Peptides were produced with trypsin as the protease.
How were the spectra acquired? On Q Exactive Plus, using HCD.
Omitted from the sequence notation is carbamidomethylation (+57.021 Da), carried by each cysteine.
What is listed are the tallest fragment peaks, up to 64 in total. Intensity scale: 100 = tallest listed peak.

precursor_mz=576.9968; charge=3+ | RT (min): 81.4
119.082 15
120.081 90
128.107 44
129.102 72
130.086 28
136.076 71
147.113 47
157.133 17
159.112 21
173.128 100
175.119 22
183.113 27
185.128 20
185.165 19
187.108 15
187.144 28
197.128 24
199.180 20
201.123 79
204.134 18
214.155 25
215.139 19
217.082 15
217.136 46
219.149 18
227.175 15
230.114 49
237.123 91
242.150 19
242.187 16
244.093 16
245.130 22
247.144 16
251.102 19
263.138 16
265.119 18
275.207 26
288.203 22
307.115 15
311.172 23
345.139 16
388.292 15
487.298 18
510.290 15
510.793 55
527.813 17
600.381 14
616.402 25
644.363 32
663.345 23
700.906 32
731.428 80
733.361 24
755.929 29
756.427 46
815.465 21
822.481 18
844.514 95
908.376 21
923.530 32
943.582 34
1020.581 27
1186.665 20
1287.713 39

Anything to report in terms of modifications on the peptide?
No.

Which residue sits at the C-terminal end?
The residue is lysine (K).

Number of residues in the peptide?
15 residues long.

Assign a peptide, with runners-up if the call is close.
- VTQLTDQVIDEVLKK	firm, 99%

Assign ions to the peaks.
129.10 (y_1-H2O), 130.09 (y_1-NH3), 147.11 (y_1), 173.13 (a_2), 183.11 (b_2-H2O), 187.14 (internal-LT-CO), 197.13 (internal-LT-H2O), 201.12 (b_2), 214.16 (internal-QL-CO), 215.14 (internal-LT), 217.08 (internal-TD), 230.11 (internal-TQ), 242.15 (internal-QL), 242.19 (internal-LK), 244.09 (internal-DQ), 275.21 (y_2), 311.17 (b_3-H2O), 345.14 (internal-TDQ), 388.29 (y_3), 510.29 (y_13 3+), 527.81 (y_9-NH3 2+), 616.40 (y_5), 644.36 (y_11 2+), 700.91 (y_12 2+), 731.43 (y_6), 755.93 (y_13-H2O 2+), 756.43 (y_13-NH3 2+), 815.47 (y_14 2+), 844.51 (y_7), 943.58 (y_8), 1186.67 (y_10), 1287.71 (y_11)